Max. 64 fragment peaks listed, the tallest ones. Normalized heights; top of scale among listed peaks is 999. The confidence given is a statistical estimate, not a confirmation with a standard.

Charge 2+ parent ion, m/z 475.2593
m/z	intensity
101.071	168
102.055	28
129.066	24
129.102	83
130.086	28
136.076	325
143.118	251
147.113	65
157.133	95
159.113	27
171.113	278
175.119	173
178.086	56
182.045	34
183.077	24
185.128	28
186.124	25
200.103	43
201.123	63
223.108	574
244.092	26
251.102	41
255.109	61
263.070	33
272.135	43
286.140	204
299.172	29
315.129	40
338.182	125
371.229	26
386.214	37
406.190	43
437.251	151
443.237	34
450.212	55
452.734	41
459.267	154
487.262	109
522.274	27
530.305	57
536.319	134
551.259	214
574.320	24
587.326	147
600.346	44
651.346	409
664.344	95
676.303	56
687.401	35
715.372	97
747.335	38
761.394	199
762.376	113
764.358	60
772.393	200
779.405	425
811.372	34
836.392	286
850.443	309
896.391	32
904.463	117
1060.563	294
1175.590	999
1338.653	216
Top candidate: VAQDVVYR (99%)
Modifications: none
Monoisotopic mass: 948.5029 Da
Mass error: +1.2 ppm
Explained intensity: 38%
Cleavages seen: 7 of 7
Precursor neutral mass: 948.504 Da
Peak assignments:
immonium Q 101.071
immonium Y 136.076
a2+ 143.118
b2+ 171.113
y1+ 175.119
b3+ 299.172
internal AQD 315.129
y2+ 338.182
y3+ 437.251
y4+ 536.319
y5+ 651.346
y6-H2O+ 761.394
y6-NH3+ 762.376
y6+ 779.405
y7+ 850.443

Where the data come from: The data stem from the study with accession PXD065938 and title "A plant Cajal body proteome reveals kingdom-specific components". The analysed material came from Nicotiana benthamiana. Recorded for this sample: material: leaf nuclear fractions and isolated Cajal bodies; extract: fluorescence-activated sorted nuclei and particles, crosslink reversed; method: label-free, Orbitrap Exploris 480, top20 HCD; pooled peak list. The protein sample was treated with trypsin for digestion. These are deconvoluted peaks, so an ion of higher charge, the precursor included, can appear at its 1+ m/z.